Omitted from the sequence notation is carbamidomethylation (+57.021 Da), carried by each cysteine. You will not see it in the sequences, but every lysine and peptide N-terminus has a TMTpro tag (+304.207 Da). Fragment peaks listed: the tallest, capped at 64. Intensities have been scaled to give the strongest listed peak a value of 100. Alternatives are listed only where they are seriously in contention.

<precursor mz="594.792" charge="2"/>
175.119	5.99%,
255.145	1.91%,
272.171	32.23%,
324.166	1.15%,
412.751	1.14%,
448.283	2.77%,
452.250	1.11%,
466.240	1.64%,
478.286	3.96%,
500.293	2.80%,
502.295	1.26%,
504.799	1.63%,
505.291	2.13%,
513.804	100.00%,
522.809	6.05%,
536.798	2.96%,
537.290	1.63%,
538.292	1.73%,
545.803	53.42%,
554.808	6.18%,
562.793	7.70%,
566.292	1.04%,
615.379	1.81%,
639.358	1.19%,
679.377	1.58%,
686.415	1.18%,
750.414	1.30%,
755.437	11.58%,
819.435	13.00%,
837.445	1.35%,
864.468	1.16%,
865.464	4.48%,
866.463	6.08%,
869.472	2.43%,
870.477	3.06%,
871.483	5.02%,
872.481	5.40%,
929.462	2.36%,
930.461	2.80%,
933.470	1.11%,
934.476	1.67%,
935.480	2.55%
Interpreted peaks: 545.80 -> p-H3PO4^2, 272.17 -> y2, 819.44 -> b5-H3PO4, 562.79 -> p-CH4SO^2, 175.12 -> y1, 255.15 -> y2-NH3, 615.38 -> b3-CH4SO, 538.29 -> a2, 679.38 -> b3, 750.41 -> b4, 502.30 -> b2-CH4SO, 639.36 -> y6-H3PO4, 686.42 -> b4-CH4SO, 452.25 -> b1, 566.29 -> b2
Top candidate: M[Oxidation]NLAS[Phospho]PR
Confidence in the match: very high
Other candidates: -
Modified residues: oxidation on M1 and phosphorylation on S5
Formula: C40[13C]7H83N12[15N]2O17PS
Intensity explained: 41%
From protein: Serine/arginine repetitive matrix protein 2 (SRRM2, Q9UQ35)
Peptide ends: one end was not made by the enzyme
Order not shown by the fragments: none

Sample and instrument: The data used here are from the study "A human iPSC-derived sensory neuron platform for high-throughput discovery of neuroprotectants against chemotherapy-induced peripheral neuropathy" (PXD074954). Species sampled: Homo sapiens. Experimental condition: run type: fraction series; extract: Fe-NTA phosphopeptide enrichment; fraction: 10. The proteins were cleaved with trypsin. Measured on Orbitrap Ascend (HCD).